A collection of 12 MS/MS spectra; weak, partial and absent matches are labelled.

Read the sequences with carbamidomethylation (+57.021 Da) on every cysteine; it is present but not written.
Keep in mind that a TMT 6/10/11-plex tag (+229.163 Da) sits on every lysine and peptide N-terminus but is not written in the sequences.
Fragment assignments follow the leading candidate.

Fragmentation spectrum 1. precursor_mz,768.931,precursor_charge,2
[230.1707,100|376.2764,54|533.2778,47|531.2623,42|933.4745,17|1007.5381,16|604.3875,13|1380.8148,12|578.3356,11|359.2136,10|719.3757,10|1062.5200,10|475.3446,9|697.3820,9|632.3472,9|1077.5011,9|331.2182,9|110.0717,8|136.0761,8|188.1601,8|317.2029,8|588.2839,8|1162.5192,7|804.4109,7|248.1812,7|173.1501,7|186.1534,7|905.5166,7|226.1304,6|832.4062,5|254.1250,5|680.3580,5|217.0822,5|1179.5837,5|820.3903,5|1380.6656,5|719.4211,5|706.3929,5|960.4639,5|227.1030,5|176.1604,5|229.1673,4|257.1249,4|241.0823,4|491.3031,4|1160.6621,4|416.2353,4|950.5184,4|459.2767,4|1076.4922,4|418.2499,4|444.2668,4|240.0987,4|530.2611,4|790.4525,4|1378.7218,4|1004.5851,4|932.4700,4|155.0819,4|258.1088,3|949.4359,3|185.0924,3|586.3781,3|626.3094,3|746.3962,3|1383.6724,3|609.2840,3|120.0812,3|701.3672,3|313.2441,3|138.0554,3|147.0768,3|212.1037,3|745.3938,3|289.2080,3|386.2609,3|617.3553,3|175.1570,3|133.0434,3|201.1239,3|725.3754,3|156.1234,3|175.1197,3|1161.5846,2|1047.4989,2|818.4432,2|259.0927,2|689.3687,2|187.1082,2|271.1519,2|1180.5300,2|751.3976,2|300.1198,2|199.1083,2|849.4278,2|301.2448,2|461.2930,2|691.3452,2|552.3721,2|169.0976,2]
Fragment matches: 376.2764 = y1 +K; 475.3446 = y2 +V; 604.3875 = y3 +E; 331.2182 = b1 +T; 586.3781 = y3-H2O; 133.0434 = imm(C(cam)); 230.1707 = whole tag
First choice: TCLLESEVK
Confidence: moderate, 75%
Measured neutral mass: 1535.847 Da

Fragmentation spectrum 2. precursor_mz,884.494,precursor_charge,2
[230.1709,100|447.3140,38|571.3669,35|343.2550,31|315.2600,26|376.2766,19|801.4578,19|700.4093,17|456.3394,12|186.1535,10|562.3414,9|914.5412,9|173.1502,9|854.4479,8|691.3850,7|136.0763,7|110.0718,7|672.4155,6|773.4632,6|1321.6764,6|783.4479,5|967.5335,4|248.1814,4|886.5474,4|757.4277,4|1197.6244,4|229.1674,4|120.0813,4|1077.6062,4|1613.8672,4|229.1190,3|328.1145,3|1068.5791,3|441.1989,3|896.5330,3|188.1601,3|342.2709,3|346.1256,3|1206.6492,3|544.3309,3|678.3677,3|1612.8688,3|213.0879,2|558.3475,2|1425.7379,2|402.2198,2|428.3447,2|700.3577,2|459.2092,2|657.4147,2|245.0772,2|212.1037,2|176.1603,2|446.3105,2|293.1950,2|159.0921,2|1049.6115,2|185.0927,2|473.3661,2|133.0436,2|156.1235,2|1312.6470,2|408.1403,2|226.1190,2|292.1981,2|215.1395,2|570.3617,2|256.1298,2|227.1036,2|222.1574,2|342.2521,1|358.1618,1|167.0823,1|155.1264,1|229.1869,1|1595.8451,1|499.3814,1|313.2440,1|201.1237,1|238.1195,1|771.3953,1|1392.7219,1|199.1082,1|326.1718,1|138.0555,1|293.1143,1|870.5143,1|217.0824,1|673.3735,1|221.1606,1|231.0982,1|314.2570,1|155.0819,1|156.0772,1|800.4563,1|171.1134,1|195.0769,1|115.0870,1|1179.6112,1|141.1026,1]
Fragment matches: 376.2766 = y1 +K; 447.3140 = y2 +A; 562.3414 = y3 +N(+0.98); 691.3850 = y4 +E; 854.4479 = y5 +Y; 967.5335 = y6 +L; 1068.5791 = y7 +T; 1197.6244 = y8 +E; 1312.6470 = y9 +N(+0.98); 1425.7379 = y10 +L; 343.2550 = b1 +I; 456.3394 = b2 +L; 571.3669 = b3 +N(+0.98); 700.4093 = b4 +E; 801.4578 = b5 +T; 914.5412 = b6 +L; 1077.6062 = b7 +Y; 1206.6492 = b8 +E; 1321.6764 = b9 +N(+0.98); 1392.7219 = b10 +A; 544.3309 = y3-H2O; 673.3735 = y4-H2O; 1179.6112 = y8-H2O; 783.4479 = b5-H2O; 896.5330 = b6-H2O; 315.2600 = a1; 428.3447 = a2; 672.4155 = a4; 773.4632 = a5; 886.5474 = a6; 1049.6115 = a7; 201.1237 = int LN(+0.98)-CO; 213.0879 = int ET-H2O; 215.1395 = int TL; 217.0824 = int N(+0.98)E-CO; 229.1190 = int LN(+0.98); 231.0982 = int ET; 245.0772 = int N(+0.98)E; 293.1143 = int YE; 328.1145 = int N(+0.98)ET-H2O; 346.1256 = int N(+0.98)ET; 358.1618 = int LN(+0.98)E; 408.1403 = int YEN(+0.98); 459.2092 = int LN(+0.98)ET; 136.0763 = imm(Y); 230.1709 = whole tag
First choice: ILN(+0.98)ETLYEN(+0.98)AK
Confidence: very high, 99%
Modified residues: deamidation on N3 and deamidation on N9 | Calculated monoisotopic mass: 1766.9708 Da | Backbone bonds with an ion: 10 of 10 | Measured neutral mass: 1766.973 Da | Order not fixed by the main ion series: none

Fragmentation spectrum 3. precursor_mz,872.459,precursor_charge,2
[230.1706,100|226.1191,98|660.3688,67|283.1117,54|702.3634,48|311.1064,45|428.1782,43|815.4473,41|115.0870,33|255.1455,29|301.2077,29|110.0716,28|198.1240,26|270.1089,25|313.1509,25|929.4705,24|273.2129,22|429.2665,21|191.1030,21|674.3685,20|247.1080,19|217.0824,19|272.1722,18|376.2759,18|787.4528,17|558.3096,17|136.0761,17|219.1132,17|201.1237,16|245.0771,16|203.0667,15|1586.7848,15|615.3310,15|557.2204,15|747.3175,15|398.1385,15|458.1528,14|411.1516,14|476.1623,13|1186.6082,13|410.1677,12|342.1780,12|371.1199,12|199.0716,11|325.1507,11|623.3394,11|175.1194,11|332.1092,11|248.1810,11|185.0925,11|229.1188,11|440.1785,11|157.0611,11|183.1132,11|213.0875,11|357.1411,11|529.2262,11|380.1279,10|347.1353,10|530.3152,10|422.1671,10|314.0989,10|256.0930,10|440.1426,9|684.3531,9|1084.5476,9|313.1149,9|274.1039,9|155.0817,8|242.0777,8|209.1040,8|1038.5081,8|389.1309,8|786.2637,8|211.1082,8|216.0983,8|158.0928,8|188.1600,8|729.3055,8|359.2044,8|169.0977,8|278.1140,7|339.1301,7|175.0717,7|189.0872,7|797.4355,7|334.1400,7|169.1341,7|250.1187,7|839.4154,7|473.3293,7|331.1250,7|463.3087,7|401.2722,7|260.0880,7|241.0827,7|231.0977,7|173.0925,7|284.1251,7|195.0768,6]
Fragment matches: 175.1194 = y1 +R; 272.1722 = y2 +P; 359.2044 = y3 +S; 660.3688 = y6 +STI; 929.4705 = y9 +PGN(+0.98); 1186.6082 = y12 +GSL; 301.2077 = b1 +A; 429.2665 = b2 +Q; 558.3096 = b3 +E; 615.3310 = b4 +G; 702.3634 = b5 +S; 815.4473 = b6 +L; 1084.5476 = b9 +PGN(+0.98); 158.0928 = y1-NH3; 255.1455 = y2-NH3; 342.1780 = y3-NH3; 684.3531 = b5-H2O; 797.4355 = b6-H2O; 273.2129 = a1; 401.2722 = a2; 530.3152 = a3; 674.3685 = a5; 787.4528 = a6; 242.0777 = int GN(+0.98)S-H2O; 256.0930 = int EGS-H2O; 260.0880 = int GN(+0.98)S; 270.1089 = int PGN(+0.98); 274.1039 = int EGS; 357.1411 = int PGN(+0.98)S; 230.1706 = whole tag
First choice: AQEGSLPGN(+0.98)STISPR
Confidence: very high, 99%
Modified residues: deamidation on N9 | Calculated monoisotopic mass: 1742.9002 Da | Backbone bonds with an ion: 10 of 14 | Measured neutral mass: 1742.903 Da | Order not fixed by the main ion series: P7-N9, S10-I12

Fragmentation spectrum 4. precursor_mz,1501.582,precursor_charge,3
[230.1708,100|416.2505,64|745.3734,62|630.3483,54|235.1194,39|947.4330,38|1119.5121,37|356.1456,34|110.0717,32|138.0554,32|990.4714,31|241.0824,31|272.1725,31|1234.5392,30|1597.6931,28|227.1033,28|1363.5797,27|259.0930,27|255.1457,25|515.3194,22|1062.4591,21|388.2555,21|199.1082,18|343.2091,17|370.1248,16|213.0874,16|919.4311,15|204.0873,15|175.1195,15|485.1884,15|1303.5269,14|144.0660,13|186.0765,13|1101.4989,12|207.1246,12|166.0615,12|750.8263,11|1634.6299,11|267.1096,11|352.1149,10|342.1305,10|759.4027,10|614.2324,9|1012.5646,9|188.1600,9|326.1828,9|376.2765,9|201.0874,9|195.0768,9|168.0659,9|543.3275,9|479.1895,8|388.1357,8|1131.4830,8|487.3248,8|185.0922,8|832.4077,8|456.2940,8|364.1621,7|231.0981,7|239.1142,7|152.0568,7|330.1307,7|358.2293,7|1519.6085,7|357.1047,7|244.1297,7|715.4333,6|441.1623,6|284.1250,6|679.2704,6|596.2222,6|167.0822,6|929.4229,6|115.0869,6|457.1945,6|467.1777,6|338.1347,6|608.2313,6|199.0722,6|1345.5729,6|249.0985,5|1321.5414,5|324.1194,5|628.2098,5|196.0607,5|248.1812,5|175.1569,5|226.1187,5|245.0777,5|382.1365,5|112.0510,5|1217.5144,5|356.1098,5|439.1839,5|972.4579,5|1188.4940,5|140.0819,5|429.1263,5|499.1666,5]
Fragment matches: no ion series assigned
First choice: none found
Measured neutral mass: 4501.724 Da

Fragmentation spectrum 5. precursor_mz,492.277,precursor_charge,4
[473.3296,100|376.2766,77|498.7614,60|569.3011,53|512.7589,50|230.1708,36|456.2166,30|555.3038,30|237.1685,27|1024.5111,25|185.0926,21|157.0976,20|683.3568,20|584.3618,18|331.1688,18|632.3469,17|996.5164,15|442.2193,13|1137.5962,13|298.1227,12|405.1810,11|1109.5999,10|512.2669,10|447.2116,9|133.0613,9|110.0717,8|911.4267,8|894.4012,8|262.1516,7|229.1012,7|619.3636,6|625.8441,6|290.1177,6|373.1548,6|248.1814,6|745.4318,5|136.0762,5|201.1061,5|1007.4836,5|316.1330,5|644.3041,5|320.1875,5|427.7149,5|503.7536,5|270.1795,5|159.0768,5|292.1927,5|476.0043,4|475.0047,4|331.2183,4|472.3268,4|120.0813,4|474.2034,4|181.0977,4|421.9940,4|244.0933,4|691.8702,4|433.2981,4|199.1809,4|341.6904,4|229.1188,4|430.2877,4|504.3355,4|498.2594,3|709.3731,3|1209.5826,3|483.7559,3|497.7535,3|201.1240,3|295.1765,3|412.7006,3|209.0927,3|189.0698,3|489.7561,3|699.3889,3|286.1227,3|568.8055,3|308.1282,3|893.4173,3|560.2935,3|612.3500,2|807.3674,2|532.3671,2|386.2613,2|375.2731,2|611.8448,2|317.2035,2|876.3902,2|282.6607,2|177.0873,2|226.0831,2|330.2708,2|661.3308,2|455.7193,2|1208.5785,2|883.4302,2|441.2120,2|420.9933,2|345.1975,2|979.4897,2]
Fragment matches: 376.2766 = y1 +K; 473.3296 = y2 +P; 237.1685 = y2++; 661.3308 = b3 +CRN(+0.98); 331.1688 = b3++; 412.7006 = b4++ +Y; 911.4267 = b5 +S; 456.2166 = b5++; 1024.5111 = b6 +L; 512.7589 = b6++; 1137.5962 = b7 +L; 569.3011 = b7++; 625.8441 = b8++ +I; 683.3568 = b9++ +D; 584.3618 = y3-NH3; 699.3889 = y4-NH3; 644.3041 = b3-NH3; 807.3674 = b4-NH3; 893.4173 = b5-H2O; 894.4012 = b5-NH3; 447.2116 = b5-H2O++; 1007.4836 = b6-NH3; 503.7536 = b6-H2O++; 560.2935 = b7-H2O++; 883.4302 = a5; 996.5164 = a6; 1109.5999 = a7; 201.1240 = int SL; 229.1188 = int ID; 244.0933 = int DQ; 136.0762 = imm(Y); 230.1708 = whole tag
First choice: CRN(+0.98)YSLLIDQPK
Confidence: very high, 99%
Modified residues: deamidation on N3 | Calculated monoisotopic mass: 1965.0759 Da | Backbone bonds with an ion: 9 of 11 | Measured neutral mass: 1965.079 Da | Order not fixed by the main ion series: C1-N3

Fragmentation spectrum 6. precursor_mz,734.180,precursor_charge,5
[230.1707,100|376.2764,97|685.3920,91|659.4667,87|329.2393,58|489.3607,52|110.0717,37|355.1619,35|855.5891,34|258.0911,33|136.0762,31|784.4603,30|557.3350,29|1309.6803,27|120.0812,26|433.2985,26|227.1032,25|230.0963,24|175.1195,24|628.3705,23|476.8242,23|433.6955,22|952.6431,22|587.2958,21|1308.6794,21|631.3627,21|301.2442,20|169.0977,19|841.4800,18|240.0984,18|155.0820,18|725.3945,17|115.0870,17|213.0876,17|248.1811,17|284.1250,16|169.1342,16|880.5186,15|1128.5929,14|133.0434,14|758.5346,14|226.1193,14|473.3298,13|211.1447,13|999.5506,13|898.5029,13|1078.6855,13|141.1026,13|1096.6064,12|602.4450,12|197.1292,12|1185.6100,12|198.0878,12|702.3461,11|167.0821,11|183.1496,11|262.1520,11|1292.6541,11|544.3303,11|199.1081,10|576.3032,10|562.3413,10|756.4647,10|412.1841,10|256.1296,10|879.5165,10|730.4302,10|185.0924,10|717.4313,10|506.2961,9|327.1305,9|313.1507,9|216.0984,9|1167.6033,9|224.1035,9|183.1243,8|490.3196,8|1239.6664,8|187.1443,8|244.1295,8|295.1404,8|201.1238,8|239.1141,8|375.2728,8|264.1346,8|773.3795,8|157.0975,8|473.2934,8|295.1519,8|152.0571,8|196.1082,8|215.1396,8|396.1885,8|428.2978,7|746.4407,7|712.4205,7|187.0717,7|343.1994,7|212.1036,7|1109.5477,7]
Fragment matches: 376.2764 = y1 +K; 489.3607 = y2 +I; 602.4450 = y3 +L; 659.4667 = y4 +G; 758.5346 = y5 +V; 855.5891 = y6 +P; 428.2978 = y6++; 952.6431 = y7 +P; 476.8242 = y7++; 329.2393 = b1 +V; 557.3350 = b3 +PM; 628.3705 = b4 +A; 685.3920 = b5 +G; 784.4603 = b6 +V; 841.4800 = b7 +G; 898.5029 = b8 +G; 999.5506 = b9 +T; 1128.5929 = b10 +E; 1185.6100 = b11 +G; 1078.6855 = y9-H3PO4; 746.4407 = y13-H3PO4++; 1167.6033 = b11-H2O; 301.2442 = a1; 756.4647 = a6; 198.0878 = int GGT-H2O; 216.0984 = int GGT; 284.1250 = int EGP; 295.1404 = int PSQ-H2O; 313.1507 = int PSQ; 355.1619 = int PEQ; 412.1841 = int GPEQ; 133.0434 = imm(C(cam)); 230.1707 = whole tag
First choice: VPMAGVGGTEGPEQLPAPCPSQTGS(+79.97)PPVGLIK
Confidence: high, 90%
Modified residues: phosphorylation on S25 | Calculated monoisotopic mass: 3665.8604 Da | Backbone bonds with an ion: 17 of 31 | Measured neutral mass: 3665.864 Da | Order not fixed by the main ion series: P2-M3, P12-S25

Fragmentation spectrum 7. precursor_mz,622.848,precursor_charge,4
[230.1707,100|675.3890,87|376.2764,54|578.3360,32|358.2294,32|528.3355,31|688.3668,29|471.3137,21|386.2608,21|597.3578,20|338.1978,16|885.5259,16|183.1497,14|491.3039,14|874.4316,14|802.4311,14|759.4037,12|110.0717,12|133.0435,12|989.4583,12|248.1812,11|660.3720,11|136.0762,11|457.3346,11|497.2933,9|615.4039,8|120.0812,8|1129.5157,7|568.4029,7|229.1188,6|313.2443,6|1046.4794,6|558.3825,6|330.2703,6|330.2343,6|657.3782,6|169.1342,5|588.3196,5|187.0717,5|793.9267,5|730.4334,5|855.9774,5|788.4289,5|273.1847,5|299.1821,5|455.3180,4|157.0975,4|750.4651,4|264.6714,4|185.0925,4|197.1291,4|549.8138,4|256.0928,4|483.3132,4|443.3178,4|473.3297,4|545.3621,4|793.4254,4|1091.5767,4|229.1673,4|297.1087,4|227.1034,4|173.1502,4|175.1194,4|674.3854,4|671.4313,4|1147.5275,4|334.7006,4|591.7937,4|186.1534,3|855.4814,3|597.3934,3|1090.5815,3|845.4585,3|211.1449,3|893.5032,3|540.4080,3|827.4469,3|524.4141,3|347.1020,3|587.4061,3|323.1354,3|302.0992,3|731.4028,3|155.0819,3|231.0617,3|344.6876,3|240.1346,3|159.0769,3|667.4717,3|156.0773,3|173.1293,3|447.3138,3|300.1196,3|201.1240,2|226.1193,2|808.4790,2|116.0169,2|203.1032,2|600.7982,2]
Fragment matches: 376.2764 = y1 +K; 491.3039 = y2 +D; 578.3360 = y3 +S; 675.3890 = y4 +P; 338.1978 = y4++; 885.5259 = y6 +PI; 671.4313 = y8++ +VK; 750.4651 = y10++ +GT; 358.2294 = b1 +Q; 471.3137 = b2 +L; 528.3355 = b3 +G; 688.3668 = b4 +C; 759.4037 = b5 +A; 874.4316 = b6 +D; 989.4583 = b7 +N(+0.98); 1046.4794 = b8 +G; 1147.5275 = b9 +T; 802.4311 = b11++ +VK; 657.3782 = y4-H2O; 1129.5157 = b9-H2O; 793.4254 = b11-H2O++; 330.2343 = a1; 443.3178 = a2; 660.3720 = a4; 731.4028 = a5; 157.0975 = int PS-CO; 159.0769 = int GT; 173.1293 = int TV-CO; 183.1497 = int PI-CO; 185.0925 = int PS; 187.0717 = int AD; 201.1240 = int TV; 211.1449 = int PI; 231.0617 = int DN(+0.98); 300.1196 = int PSD; 302.0992 = int ADN(+0.98); 347.1020 = int CAD; 455.3180 = int KP; 457.3346 = int VK; 558.3825 = int TVK; 568.4029 = int KPI; 615.4039 = int GTVK; 667.4717 = int VKPI; 133.0435 = imm(C(cam)); 230.1707 = whole tag; 793.9267 = b11-H2O++ 13C
First choice: QLGCADN(+0.98)GTVKPIPSDK
Confidence: very high, 99%
Modified residues: deamidation on N7 | Calculated monoisotopic mass: 2487.3612 Da | Backbone bonds with an ion: 14 of 16 | Measured neutral mass: 2487.363 Da | Order not fixed by the main ion series: V10-K11, P12-I13

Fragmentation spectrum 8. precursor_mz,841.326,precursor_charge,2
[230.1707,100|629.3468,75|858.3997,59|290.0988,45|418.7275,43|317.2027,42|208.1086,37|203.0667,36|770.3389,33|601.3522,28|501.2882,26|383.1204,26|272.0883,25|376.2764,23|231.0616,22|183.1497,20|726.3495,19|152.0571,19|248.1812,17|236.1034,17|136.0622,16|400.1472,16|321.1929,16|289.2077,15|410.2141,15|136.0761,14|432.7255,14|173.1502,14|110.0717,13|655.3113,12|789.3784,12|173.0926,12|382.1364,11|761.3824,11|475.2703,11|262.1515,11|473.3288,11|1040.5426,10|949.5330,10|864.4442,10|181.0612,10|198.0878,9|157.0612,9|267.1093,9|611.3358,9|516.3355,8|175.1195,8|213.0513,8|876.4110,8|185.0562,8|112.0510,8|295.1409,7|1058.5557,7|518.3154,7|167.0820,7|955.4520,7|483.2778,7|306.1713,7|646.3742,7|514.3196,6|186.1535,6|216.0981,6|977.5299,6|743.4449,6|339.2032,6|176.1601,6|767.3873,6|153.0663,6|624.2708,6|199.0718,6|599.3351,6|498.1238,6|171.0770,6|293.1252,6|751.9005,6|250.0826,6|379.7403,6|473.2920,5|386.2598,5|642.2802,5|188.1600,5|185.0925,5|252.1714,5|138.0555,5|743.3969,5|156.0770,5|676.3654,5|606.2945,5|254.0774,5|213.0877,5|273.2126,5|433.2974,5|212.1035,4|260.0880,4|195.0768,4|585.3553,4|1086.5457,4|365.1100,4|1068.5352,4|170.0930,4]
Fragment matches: 317.2027 = b1 +S; 501.2882 = b3 +PS; 629.3468 = b4 +Q; 789.3784 = b5 +C; 203.0667 = y2-H3PO4; 290.0988 = y3-H3PO4; 498.1238 = y4-H2O; 483.2778 = b3-H2O; 611.3358 = b4-H2O; 858.3997 = b6-H3PO4; 955.4520 = b7-H3PO4; 1068.5352 = b8-H3PO4; 289.2077 = a1; 386.2598 = a2; 473.2920 = a3; 601.3522 = a4; 761.3824 = a5; 339.2032 = int PIQ; 230.1707 = whole tag
First choice: SPSQCS(+79.97)PIQSS(+79.97)D
Confidence: moderate, 65%
Also possible: SPSQCS(+79.97)PIQS(+79.97)SD - very low, 15%; SPSQCSPIQS(+79.97)S(+79.97)D - very low, 15%
The peaks do not settle the modification site.
Measured neutral mass: 1680.637 Da

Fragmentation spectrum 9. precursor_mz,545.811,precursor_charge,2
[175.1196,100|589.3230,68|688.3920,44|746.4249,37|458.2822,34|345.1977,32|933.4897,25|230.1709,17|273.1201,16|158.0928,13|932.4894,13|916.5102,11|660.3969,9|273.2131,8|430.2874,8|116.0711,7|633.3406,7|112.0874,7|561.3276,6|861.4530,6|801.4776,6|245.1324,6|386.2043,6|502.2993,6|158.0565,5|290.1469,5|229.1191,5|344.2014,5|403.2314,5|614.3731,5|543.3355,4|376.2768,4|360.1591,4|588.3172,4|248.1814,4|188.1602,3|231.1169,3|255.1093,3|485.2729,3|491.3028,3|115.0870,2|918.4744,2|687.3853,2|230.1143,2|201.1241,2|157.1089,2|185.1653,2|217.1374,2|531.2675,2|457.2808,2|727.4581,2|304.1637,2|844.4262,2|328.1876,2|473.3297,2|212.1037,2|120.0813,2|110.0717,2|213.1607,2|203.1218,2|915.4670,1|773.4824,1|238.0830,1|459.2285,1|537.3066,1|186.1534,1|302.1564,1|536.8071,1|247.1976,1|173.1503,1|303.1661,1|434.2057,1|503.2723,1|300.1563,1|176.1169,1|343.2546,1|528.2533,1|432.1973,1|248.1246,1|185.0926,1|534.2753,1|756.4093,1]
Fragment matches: 175.1196 = y1 +R; 290.1469 = y2 +N(+0.98); 403.2314 = y3 +I; 502.2993 = y4 +V; 633.3406 = y5 +M; 746.4249 = y6 +L; 345.1977 = b1 +D; 458.2822 = b2 +L; 589.3230 = b3 +M; 688.3920 = b4 +V; 801.4776 = b5 +I; 916.5102 = b6 +N(+0.98); 157.1089 = y1-H2O; 158.0928 = y1-NH3; 273.1201 = y2-NH3; 386.2043 = y3-NH3; 485.2729 = y4-NH3; 430.2874 = a2; 561.3276 = a3; 660.3969 = a4; 773.4824 = a5; 536.8071 = prec-H2O++; 185.1653 = int VI-CO; 201.1241 = int IN(+0.98)-CO; 203.1218 = int MV-CO; 213.1607 = int VI; 217.1374 = int LM-CO; 229.1191 = int IN(+0.98); 231.1169 = int MV; 245.1324 = int LM; 328.1876 = int VIN(+0.98); 344.2014 = int LMV; 457.2808 = int LMVI; 459.2285 = int MVIN(+0.98); 112.0874 = imm(R-NH3); 230.1709 = whole tag; 537.3066 = prec-H2O++ 13C
First choice: DLMVIN(+0.98)R
Confidence: very high, 99%
Modified residues: deamidation on N6 | Calculated monoisotopic mass: 1089.6055 Da | Backbone bonds with an ion: 6 of 6 | Measured neutral mass: 1089.607 Da | Order not fixed by the main ion series: none

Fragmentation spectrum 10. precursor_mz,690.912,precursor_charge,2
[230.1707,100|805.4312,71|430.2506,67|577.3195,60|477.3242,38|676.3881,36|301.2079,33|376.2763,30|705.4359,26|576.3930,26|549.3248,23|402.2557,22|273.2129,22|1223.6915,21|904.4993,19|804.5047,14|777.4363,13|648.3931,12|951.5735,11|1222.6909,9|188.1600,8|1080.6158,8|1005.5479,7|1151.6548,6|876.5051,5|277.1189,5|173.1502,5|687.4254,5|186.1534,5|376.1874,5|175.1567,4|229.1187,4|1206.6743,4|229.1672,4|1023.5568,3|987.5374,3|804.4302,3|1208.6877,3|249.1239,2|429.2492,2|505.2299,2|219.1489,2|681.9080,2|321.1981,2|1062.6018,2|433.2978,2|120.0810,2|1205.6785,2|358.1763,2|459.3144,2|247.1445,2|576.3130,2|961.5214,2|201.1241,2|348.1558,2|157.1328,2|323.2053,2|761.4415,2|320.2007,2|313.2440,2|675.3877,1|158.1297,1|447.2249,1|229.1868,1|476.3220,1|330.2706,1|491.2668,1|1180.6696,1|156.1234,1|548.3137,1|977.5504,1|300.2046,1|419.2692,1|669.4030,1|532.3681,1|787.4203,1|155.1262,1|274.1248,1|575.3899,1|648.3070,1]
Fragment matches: 376.2763 = y1 +K; 477.3242 = y2 +T; 705.4359 = y4 +N(+0.98)I; 804.5047 = y5 +V; 951.5735 = y6 +F; 1080.6158 = y7 +E; 301.2079 = b1 +A; 430.2506 = b2 +E; 577.3195 = b3 +F; 676.3881 = b4 +V; 904.4993 = b6 +N(+0.98)I; 1005.5479 = b7 +T; 459.3144 = y2-H2O; 687.4254 = y4-H2O; 1062.6018 = y7-H2O; 987.5374 = b7-H2O; 273.2129 = a1; 402.2557 = a2; 549.3248 = a3; 648.3931 = a4; 876.5051 = a6; 977.5504 = a7; 681.9080 = prec-H2O++; 201.1241 = int N(+0.98)I-CO; 219.1489 = int FV-CO; 229.1187 = int N(+0.98)I; 247.1445 = int FV; 249.1239 = int EF-CO; 277.1189 = int EF; 358.1763 = int EFV-H2O; 376.1874 = int EFV; 120.0810 = imm(F); 230.1707 = whole tag
First choice: AEFVN(+0.98)ITK
Confidence: low, 45%
Also possible: AFEVN(+0.98)ITK - very low, 30%
Two adjacent residues could be the other way round.
Measured neutral mass: 1379.809 Da

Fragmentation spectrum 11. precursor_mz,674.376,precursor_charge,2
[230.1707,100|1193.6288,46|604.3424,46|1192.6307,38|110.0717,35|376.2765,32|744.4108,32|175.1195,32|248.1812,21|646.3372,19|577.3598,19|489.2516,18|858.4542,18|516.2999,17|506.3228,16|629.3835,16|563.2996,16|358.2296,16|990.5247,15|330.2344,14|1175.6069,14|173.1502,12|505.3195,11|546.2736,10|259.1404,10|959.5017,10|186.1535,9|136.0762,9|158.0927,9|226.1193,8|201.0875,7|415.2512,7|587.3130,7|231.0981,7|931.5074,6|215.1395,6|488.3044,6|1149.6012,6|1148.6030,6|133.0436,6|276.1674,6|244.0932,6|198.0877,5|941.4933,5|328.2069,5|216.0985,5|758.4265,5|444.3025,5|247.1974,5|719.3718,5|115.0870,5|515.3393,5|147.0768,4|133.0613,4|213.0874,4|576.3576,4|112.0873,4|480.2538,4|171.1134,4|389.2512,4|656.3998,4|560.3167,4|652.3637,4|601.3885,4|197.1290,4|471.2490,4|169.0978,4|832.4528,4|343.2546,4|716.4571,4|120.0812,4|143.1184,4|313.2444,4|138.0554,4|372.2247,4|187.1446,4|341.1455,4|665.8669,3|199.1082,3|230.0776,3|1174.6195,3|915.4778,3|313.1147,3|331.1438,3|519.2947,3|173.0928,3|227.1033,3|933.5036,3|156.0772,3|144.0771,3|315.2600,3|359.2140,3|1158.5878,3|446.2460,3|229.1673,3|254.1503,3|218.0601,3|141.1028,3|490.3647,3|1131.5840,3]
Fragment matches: 175.1195 = y1 +R; 276.1674 = y2 +T; 389.2512 = y3 +L; 604.3424 = y5 +NT; 719.3718 = y6 +N(+0.98); 832.4528 = y7 +L; 933.5036 = y8 +T; 990.5247 = y9 +G; 358.2296 = b1 +Q; 415.2512 = b2 +G; 516.2999 = b3 +T; 629.3835 = b4 +L; 744.4108 = b5 +N(+0.98); 858.4542 = b6 +N; 959.5017 = b7 +T; 158.0927 = y1-NH3; 259.1404 = y2-NH3; 372.2247 = y3-NH3; 587.3130 = y5-NH3; 941.4933 = b7-H2O; 330.2344 = a1; 488.3044 = a3; 601.3885 = a4; 931.5074 = a7; 665.8669 = prec-NH3++; 112.0873 = imm(R-NH3); 230.1707 = whole tag
First choice: QGTLN(+0.98)NTLTR
Confidence: very high, 99%
Modified residues: deamidation on N5 | Calculated monoisotopic mass: 1346.7357 Da | Backbone bonds with an ion: 9 of 9 | Measured neutral mass: 1346.737 Da | Order not fixed by the main ion series: none

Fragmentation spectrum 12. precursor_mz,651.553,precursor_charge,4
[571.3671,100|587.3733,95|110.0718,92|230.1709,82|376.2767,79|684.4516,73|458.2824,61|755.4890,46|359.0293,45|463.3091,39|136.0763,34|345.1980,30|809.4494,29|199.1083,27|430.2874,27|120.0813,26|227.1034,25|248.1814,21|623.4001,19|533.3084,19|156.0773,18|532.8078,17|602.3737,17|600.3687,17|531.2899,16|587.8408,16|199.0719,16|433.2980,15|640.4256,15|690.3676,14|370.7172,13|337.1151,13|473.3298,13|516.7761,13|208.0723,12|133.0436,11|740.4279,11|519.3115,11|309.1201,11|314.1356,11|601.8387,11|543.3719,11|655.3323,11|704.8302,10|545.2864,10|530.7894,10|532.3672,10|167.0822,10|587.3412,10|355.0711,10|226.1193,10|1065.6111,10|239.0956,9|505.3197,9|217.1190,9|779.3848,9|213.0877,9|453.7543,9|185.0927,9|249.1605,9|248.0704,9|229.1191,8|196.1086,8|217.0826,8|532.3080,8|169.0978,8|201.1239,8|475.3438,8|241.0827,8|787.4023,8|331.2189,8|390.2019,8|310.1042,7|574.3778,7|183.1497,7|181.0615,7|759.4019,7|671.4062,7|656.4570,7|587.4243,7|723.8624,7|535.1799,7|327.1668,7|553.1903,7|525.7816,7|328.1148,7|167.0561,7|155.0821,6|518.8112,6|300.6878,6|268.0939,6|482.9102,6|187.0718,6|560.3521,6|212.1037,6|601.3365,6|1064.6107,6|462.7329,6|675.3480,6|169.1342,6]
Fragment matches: 376.2767 = y1 +K; 463.3091 = y2 +S; 600.3687 = y3 +H; 300.6878 = y3++; 671.4062 = y4 +A; 345.1980 = b1 +D; 458.2824 = b2 +I; 571.3671 = b3 +I; 684.4516 = b4 +L; 755.4890 = b5 +A; 740.4279 = y5-H3PO4; 370.7172 = y5-H3PO4++; 430.2874 = a2; 543.3719 = a3; 656.4570 = a4; 314.1356 = int PES; 110.0718 = imm(H); 133.0436 = imm(C(cam)); 230.1709 = whole tag
First choice: DIILAPESCEGS(+79.97)PSS(+79.97)AHSK
Confidence: low, 50%
Also possible: DIILAPESCEGSPS(+79.97)S(+79.97)AHSK - very low, 35%; DIILAPES(+79.97)CEGSPSS(+79.97)AHSK - very low, 10%
The peaks do not settle the modification site.
Measured neutral mass: 2602.183 Da

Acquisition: Material from Mus musculus was analysed.